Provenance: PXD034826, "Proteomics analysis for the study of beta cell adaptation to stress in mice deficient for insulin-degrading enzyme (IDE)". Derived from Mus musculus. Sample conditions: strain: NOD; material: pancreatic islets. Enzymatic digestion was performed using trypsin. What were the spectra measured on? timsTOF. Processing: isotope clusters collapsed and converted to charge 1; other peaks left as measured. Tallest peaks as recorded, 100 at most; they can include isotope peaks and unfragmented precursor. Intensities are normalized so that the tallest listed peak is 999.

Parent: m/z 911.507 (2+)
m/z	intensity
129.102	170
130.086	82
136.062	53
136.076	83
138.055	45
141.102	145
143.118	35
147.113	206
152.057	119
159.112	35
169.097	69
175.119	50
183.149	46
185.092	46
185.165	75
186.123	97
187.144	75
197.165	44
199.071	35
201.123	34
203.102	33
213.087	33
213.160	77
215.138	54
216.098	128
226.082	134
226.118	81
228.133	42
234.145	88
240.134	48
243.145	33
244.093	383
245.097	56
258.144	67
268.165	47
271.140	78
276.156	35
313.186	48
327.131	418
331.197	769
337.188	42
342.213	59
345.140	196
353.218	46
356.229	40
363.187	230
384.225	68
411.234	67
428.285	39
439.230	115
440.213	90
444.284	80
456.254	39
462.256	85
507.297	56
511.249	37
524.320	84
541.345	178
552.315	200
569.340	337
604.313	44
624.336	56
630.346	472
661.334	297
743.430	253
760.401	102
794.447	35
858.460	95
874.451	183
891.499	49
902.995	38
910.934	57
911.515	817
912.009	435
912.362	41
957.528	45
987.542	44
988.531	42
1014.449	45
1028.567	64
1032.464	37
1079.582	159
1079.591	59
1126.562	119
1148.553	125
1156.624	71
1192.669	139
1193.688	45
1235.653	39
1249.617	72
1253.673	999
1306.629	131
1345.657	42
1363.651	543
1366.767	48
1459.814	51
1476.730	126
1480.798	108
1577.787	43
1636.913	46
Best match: [Carbamidomethyl]-KGVNLPGAAVDLPAVSEK, 50%; K[Carbamidomethyl]GVNLPGAAVDLPAVSEK, 20%; anything else, 30%
The doubt is over which residue is modified.
Peak labels under the best match: y1 at 147.113, y2 at 276.156, y3 at 363.187, y4 at 462.256, y6 at 630.346, y7 at 743.430, y8 at 858.460, y9 at 957.528, y10 at 1028.567, y12 at 1156.624, y13 at 1253.673, y14 at 1366.767, y15 at 1480.798, b1 at 186.123, b2 at 243.145, b3 at 342.213, b4 at 456.254, b5 at 569.340, b8 at 794.447, b11 at 1079.582, b12 at 1192.669, b15 at 1459.814, y1-18 at 129.102, y1-17 at 130.086, y2-18 at 258.144, y13-18 at 1235.653, b2-17 at 226.118, b4-17 at 439.230, b5-17 at 552.315, a5 at 541.345, parent-17(2+) at 902.995, LPG internal at 268.165, GVN internal at 271.140, GVNL internal at 384.225, PGAAVD internal at 511.249